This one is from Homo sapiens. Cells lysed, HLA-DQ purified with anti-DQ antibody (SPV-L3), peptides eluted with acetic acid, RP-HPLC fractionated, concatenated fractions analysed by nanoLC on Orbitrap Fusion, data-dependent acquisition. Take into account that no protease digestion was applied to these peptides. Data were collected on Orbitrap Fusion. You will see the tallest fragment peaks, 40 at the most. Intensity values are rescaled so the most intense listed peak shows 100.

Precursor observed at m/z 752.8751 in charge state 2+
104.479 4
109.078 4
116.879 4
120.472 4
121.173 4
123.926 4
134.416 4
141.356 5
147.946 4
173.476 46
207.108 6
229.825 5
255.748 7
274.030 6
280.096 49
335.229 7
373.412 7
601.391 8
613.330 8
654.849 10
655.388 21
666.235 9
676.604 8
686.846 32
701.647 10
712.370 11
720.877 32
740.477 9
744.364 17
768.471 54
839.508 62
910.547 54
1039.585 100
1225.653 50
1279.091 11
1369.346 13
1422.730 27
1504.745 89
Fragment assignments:
- b10, 1039.59
- prec, 1504.75
- b8, 839.51
- b7, 768.47
- b9, 910.55
- b12, 1225.65
- y2, 280.10
- prec-CH4SO++, 720.88
- b13++, 686.85
- b6, 655.39
- prec-NH3++, 744.36
- y6, 666.24
- a7, 740.48
- b12++, 613.33
Peptide: EARAKVIAAEGEM[Oxidation]N [0.50]; or EARAKVLAAEGEM[Oxidation]N [0.50]
Leucine and isoleucine cannot be told apart here.